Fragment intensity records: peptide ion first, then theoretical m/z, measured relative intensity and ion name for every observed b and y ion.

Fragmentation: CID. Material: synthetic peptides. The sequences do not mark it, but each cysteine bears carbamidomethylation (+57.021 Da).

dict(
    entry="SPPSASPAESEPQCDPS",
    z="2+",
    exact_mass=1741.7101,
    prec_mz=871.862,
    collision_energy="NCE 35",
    ions=[
    (282.145, 9, "b3"),
    (318.130, 37, "y3"),
    (369.177, 28, "b4"),
    (440.214, 59, "b5"),
    (478.160, 33, "y4"),
    (527.246, 215, "b6"),
    (606.219, 23, "y5"),
    (624.299, 21, "b7"),
    (695.336, 84, "b8"),
    (703.272, 999, "y6"),
    (824.378, 254, "b9"),
    (832.314, 106, "y7"),
    (911.411, 104, "b10"),
    (919.346, 223, "y8"),
    (1040.453, 929, "b11"),
    (1048.389, 72, "y9"),
    (1119.426, 4, "y10"),
    (1137.506, 9, "b12"),
    (1216.479, 257, "y11"),
    (1265.564, 73, "b13"),
    (1303.511, 102, "y12"),
    (1374.548, 17, "y13"),
    (1425.595, 107, "b14"),
    (1540.622, 307, "b15"),
    (1558.633, 1, "y15")
]
)

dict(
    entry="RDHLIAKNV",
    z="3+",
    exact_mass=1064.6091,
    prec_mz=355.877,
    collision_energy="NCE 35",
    ions=[
    (118.086, 16, "y1"),
    (205.101, 126, "b3++"),
    (216.134, 6, "y4++"),
    (232.129, 65, "y2"),
    (261.643, 452, "b4++"),
    (272.135, 68, "b2"),
    (272.676, 121, "y5++"),
    (318.185, 309, "b5++"),
    (329.218, 232, "y6++"),
    (360.224, 29, "y3"),
    (397.748, 42, "y7++"),
    (409.194, 999, "b3"),
    (417.751, 236, "b7++"),
    (431.261, 782, "y4"),
    (455.261, 2, "y8++"),
    (474.772, 259, "b8++"),
    (522.278, 316, "b4"),
    (544.345, 504, "y5"),
    (635.362, 39, "b5"),
    (657.429, 35, "y6"),
    (706.399, 47, "b6")
]
)

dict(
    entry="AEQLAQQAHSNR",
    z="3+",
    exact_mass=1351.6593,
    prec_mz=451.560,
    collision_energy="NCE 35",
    ions=[
    (145.085, 1, "y2++"),
    (175.119, 6, "y1"),
    (201.087, 235, "b2"),
    (257.130, 14, "y4++"),
    (289.162, 5, "y2"),
    (292.649, 26, "y5++"),
    (329.146, 162, "b3"),
    (356.678, 51, "y6++"),
    (376.194, 32, "y3"),
    (420.707, 179, "y7++"),
    (442.230, 122, "b4"),
    (456.226, 40, "y8++"),
    (489.244, 3, "b9++"),
    (512.768, 550, "y9++"),
    (513.253, 497, "y4"),
    (513.267, 497, "b5"),
    (576.797, 999, "y10++"),
    (584.290, 43, "y5"),
    (589.781, 1, "b11++"),
    (641.318, 38, "y11++"),
    (641.325, 38, "b6"),
    (712.349, 32, "y6"),
    (769.384, 4, "b7"),
    (840.407, 3, "y7"),
    (840.421, 3, "b8"),
    (911.444, 3, "y8")
]
)